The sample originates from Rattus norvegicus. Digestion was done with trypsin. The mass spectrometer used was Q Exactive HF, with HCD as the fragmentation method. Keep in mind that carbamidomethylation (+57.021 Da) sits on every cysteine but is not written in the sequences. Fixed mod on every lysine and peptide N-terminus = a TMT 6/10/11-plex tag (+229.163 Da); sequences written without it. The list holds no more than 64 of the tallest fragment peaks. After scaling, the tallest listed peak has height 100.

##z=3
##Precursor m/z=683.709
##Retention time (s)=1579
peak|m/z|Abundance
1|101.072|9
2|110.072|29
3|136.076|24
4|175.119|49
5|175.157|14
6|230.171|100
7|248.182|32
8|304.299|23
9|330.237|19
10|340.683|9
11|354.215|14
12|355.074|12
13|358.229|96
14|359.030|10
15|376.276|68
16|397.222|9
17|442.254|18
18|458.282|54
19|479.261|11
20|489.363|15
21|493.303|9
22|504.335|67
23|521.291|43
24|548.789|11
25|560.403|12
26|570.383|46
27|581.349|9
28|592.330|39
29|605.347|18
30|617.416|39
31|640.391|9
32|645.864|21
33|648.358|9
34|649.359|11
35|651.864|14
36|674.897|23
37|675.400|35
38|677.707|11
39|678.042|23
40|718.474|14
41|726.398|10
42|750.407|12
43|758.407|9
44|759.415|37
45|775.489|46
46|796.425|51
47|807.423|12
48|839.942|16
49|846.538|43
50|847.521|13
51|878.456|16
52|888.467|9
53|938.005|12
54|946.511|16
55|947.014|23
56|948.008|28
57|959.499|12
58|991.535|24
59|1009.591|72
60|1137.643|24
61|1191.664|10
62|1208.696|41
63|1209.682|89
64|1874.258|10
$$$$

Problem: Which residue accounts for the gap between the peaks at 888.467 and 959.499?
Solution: Between the peaks lies a gap of 71.032, matching alanine (A), for which the residue mass is 71.037.

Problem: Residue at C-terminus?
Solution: Arginine [R].

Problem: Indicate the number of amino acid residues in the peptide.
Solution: 15 amino acid residues.

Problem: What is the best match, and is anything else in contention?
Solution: LDERPIHAEPQYPVR - 0.99

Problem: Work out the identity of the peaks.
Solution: Imm-Q 101.072, Imm-H 110.072, Imm-Y 136.076, y1 175.119, cleaved tag 230.171, y3-NH3 354.215, b2 458.282, y9++ 548.789, b9++ 645.864, precursor-H2O+++ 677.707, precursor-NH3+++ 678.042, b4-NH3 726.398, b11++ 758.407, y6 759.415, y13++ 796.425, b12++ 839.942, y7 888.467, b14++ 938.005, y8 959.499
Another precursor seems to contribute: QYAGTGALK, 2+, precursor 683.91. Ions: y1 376.276, y2 489.363, b2 521.291, y3 560.403, b3 592.330, y4 617.416, y5 718.474, y6 775.489, b6 807.423, b7 878.456, y8 1009.591